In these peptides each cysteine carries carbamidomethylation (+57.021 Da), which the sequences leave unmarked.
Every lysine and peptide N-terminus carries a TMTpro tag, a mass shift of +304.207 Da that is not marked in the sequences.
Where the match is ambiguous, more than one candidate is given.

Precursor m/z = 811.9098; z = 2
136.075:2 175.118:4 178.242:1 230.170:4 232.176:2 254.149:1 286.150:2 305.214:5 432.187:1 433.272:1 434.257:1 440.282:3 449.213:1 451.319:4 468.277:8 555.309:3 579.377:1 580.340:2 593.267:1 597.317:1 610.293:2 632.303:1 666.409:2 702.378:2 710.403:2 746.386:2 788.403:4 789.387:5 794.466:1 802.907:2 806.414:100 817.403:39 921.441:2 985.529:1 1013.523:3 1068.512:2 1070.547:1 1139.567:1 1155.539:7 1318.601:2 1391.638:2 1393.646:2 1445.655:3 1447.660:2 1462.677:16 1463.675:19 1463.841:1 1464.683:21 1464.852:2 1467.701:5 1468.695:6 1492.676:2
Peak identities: 175.118 y1; 610.293 y5; 806.414 y7; 921.441 y8; 1068.512 y9; 1155.539 y10; 468.277 b1; 555.309 b2; 702.378 b3; 817.403 b4; 1013.523 b6; 1070.547 b7; 286.150 y2-NH3; 449.213 y3-NH3; 593.267 y5-NH3; 788.403 y7-H2O; 789.387 y7-NH3; 1139.567 b8-H2O; 440.282 a1; 985.529 a6; 802.907 precursor-H2O 2+; 254.149 int(PVG); 632.303 int(PVGSYQ); 136.075 imm. Y; 305.214 intact tag
Call: YSFDPVGSYQR
Confidence: 99%
Alternatives: -
Modified residues: only the fixed ones | Elemental formula: C68[13C]7H108N16[15N]2O22 | Theoretical neutral mass: 1621.8061 Da | Precursor error: -0.7 ppm | Explained intensity: 65% | Protein match: Proteasome subunit beta type-1 (PSMB1, P20618) | Protein positions: 150-160 | Peptide ends: one end was not made by the enzyme | Order taken from the database: P5-V6, S8-Q10

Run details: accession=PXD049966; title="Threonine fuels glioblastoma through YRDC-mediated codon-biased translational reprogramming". The specimen is from Homo sapiens. Experimental condition: strain: GSC456; material: glioblastoma stem cells; health: glioblastoma; fraction: 04. The proteins were cleaved with trypsin. Data were collected with HCD fragmentation on Orbitrap Fusion Lumos.